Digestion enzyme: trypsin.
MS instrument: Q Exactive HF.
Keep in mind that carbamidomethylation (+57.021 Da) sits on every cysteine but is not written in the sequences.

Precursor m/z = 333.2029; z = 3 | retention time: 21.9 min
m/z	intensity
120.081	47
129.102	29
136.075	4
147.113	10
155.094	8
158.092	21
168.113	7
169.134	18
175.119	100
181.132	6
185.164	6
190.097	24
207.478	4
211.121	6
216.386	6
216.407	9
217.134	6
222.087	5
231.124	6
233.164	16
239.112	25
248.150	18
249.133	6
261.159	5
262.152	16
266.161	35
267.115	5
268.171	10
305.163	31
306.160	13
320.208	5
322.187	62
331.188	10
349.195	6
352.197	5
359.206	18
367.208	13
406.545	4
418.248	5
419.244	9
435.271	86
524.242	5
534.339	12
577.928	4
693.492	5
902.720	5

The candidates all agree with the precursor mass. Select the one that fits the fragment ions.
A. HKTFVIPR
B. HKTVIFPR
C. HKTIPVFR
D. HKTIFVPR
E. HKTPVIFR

Candidate E.

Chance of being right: 0.99
Fragment annotation: 175.12 = y(1), 322.19 = y(2), 435.27 = y(3), 534.34 = y(4), 266.16 = b(2), 367.21 = b(3), 158.09 = y(1)-NH3, 305.16 = y(2)-NH3, 418.25 = y(3)-NH3, 248.15 = b(2)-H2O, 249.13 = b(2)-NH3, 349.20 = b(3)-H2O, 233.16 = IF-CO internal, 261.16 = IF internal, 120.08 = imm F